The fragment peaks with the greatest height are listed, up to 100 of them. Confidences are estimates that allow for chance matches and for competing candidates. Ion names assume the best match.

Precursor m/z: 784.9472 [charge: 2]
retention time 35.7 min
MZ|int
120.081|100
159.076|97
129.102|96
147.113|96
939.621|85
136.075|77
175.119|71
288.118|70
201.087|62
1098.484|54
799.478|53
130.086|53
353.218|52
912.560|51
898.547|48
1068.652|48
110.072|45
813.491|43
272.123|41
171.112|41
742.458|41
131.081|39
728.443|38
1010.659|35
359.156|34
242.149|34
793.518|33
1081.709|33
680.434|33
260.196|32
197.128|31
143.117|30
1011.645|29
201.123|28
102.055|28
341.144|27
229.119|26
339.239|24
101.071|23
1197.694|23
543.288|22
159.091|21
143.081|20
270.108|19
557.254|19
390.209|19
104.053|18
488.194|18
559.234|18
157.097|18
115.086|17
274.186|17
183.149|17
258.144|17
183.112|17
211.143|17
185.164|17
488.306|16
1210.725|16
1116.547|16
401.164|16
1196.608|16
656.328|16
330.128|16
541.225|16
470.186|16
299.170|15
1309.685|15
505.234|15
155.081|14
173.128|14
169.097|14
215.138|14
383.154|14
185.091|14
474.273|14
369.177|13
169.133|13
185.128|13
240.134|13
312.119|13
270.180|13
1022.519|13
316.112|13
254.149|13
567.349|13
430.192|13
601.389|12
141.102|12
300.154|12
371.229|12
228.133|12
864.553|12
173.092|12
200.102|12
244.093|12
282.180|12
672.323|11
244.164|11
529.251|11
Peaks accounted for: none made
Match: none found
Measured neutral mass: 1567.880 Da

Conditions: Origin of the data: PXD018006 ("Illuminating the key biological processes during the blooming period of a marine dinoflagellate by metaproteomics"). The sample is from Prorocentrum donghaiense. The protease used was trypsin. Spectra were recorded on Q Exactive HF using HCD fragmentation.